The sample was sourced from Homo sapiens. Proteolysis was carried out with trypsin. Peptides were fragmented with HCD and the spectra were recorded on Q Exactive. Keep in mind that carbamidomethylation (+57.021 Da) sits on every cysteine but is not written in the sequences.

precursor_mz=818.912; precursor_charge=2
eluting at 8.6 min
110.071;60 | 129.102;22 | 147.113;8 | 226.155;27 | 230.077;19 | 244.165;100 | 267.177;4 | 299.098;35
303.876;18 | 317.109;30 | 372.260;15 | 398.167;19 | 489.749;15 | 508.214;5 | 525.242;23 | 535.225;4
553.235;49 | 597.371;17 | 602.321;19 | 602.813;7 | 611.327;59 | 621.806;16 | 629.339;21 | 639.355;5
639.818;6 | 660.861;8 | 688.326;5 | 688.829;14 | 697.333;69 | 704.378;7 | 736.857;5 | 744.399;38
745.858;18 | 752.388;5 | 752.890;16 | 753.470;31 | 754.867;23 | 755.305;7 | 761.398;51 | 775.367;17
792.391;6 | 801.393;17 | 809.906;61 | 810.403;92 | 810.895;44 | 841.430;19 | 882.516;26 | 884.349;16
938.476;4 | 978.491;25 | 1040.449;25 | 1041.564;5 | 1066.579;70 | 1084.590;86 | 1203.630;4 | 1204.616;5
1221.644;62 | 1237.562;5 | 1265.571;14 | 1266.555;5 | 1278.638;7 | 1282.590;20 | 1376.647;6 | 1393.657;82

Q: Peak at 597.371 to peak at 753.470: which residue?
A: Gap 156.099: arginine (R), residue mass 156.101.

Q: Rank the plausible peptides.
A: DNSVHW(+15.99)ERPQKPK, strong, 90%

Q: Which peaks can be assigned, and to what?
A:
Imm-H	110.071
y1-H2O	129.102
y1	147.113
y2-H2O	226.155
b2	230.077
y2	244.165
b3-H2O	299.098
b3	317.109
y3	372.260
b4-H2O	398.167
a5	525.242
b5-H2O	535.225
b5	553.235
y5	597.371
y9-H2O^2+	602.321
y9-NH3^2+	602.813
y9^2+	611.327
y10^2+	660.861
b11-H2O^2+	688.326
b11^2+	697.333
y11^2+	704.378
b12-H2O^2+	736.857
b12^2+	745.858
y12-H2O^2+	752.388
y12-NH3^2+	752.890
y6	753.470
b6	755.305
y12^2+	761.398
p-H2O^2+	809.906
p-NH3^2+	810.403
y7	882.516
b7	884.349
b8	1040.449
y8-H2O	1066.579
y8	1084.590
y9-H2O	1203.630
y9-NH3	1204.616
y9	1221.644
a10	1237.562
b10	1265.571
b11	1393.657